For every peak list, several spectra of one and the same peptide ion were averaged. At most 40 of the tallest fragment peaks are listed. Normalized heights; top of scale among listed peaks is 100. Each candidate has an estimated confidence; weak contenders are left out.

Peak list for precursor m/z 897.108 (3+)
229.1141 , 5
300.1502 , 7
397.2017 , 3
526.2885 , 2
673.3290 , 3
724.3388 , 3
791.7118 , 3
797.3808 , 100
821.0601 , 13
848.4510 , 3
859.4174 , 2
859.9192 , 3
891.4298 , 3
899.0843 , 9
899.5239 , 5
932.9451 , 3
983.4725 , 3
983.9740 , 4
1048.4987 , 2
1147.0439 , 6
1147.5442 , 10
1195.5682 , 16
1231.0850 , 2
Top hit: DLAPPTETFTDRPPTSDGPPAPGGPAK
Certainty: highly likely, 90%
PTMs: none | Intensity explained: 91% | Order not shown by the fragments: D1-L2, P5-E7, T10-R12, P13-D17, G18-A21, P22-K27
What each peak is:
526.2885,y6
848.4510,y10
673.3290,y15++
859.4174,y18++ +TDR
932.9451,y19++ +F
983.4725,y20++ +T
1147.0439,y23++ +PTE
1195.5682,y24++ +P
797.3808,y24+++
1231.0850,y25++ +A
821.0601,y25+++
229.1141,b2 +DL
300.1502,b3 +A
397.2017,b4 +P
724.3388,b7 +PTE
891.4298,p-NH3+++
859.9192,y18++ isotope
983.9740,y20++ isotope
1147.5442,y23++ isotope

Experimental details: Organism of origin: Zea mays. MS/MS fragmentation: CID.